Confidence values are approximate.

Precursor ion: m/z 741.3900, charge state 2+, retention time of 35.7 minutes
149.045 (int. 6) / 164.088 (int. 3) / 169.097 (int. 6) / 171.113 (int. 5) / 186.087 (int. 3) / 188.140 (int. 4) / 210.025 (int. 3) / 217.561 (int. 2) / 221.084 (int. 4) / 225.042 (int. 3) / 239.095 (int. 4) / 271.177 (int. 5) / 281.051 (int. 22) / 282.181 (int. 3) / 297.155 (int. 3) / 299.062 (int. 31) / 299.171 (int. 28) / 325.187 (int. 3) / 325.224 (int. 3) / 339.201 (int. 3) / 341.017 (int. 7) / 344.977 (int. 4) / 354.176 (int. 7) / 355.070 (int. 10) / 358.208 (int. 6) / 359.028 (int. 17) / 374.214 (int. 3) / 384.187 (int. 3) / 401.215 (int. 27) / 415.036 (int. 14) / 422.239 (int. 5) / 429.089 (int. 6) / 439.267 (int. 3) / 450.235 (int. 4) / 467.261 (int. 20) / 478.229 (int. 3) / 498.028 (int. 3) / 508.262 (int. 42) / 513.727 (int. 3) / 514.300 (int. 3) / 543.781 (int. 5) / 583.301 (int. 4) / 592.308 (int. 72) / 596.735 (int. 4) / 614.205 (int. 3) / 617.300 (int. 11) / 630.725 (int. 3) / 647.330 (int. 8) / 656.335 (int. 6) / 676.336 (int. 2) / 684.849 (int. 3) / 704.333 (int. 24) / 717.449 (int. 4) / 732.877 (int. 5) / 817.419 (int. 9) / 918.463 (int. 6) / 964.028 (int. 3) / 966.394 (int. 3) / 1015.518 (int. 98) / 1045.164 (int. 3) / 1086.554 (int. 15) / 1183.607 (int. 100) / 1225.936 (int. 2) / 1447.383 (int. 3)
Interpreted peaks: 374.214: y3 +AQR, 617.300: y6 +GGE, 704.333: y7 +S, 817.419: y8 +L, 918.463: y9 +T, 1015.518: y10 +P, 508.262: y10++, 1086.554: y11 +A, 543.781: y11++, 1183.607: y12 +P, 592.308: y12++, 656.335: y13++ +Q, 684.849: y14++ +G, 171.113: b2 +IG, 299.171: b3 +Q, 467.261: b5 +PA, 583.301: y12-H2O++, 647.330: y13-H2O++, 676.336: y14-NH3++, 450.235: b5-NH3, 271.177: a3, 439.267: a5, 732.877: precursor-NH3++, 169.097: internal-PA, 186.087: internal-GQ, 297.155: internal-QPA, 354.176: internal-GQPA
Rank 1: IGQPAPTLSGGEAQR (firm, 99%)
Formula: C62H104N20O22
Share of listed intensity explained: 68%
Bond coverage: 10 of 14
Protein: UvrABC system protein A (uvrA, A0A916P3U0)
Position in protein: 823-837
Species: Dehalococcoides mccartyi
Observed mass: 1480.765 Da
Order not fixed by the main ion series: G10-E12, A13-R15

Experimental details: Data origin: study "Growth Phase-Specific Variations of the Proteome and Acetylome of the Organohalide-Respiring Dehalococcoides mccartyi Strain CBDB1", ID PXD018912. The sample was prepared from Dehalococcoides mccartyi CBDB1. Experimental condition: strain: CBDB1; material: cells; medium: carbonate-buffered synthetic medium with acetate, hydrogen and 1,2,3-trichlorobenzene. Digestion was done with trypsin.